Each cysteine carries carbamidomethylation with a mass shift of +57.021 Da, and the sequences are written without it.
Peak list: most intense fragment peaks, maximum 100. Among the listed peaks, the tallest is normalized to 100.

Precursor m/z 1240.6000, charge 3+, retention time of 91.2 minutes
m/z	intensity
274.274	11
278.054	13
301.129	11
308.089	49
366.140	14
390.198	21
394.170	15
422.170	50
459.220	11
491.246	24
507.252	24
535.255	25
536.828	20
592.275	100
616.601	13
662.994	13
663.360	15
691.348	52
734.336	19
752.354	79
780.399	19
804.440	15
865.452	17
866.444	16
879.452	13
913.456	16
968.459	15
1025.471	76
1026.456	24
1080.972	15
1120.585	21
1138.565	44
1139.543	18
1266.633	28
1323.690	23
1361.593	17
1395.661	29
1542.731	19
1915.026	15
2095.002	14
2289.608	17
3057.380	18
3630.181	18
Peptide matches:
* QYFIGVLDIAGFEIFDFNSFEQLCINFTNEK with an M+1 precursor (70%)
* Q(+0.98)YFIGVLDIAGFEIFDFNSFEQLCINFTNEK (20%)
A deamidated peptide is hard to tell from a heavier isotope of the unmodified one.
Measured neutral mass: 3718.778 Da (M+1 peak)
Assigned peaks under the best match: y3 (390.198), b3-17 (422.170), y4 (491.246), b4-17 (535.255), b5-17 (592.275), b6-17 (691.348), y6-18 (734.336), y6 (752.354), b7-17 (804.440), y7 (865.452), y8 (1025.471), b10 (1120.585), y9 (1138.565), y10 (1266.633), y11 (1395.661), y12 (1542.731)

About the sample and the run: Sample species: Homo sapiens. The sample: material: serum antibodies; extract: desmoglein affinity column unbound fraction; method: LC-MS/MS, Q Exactive Plus. Proteins were proteolysed with trypsin. How were the ions fragmented? By HCD.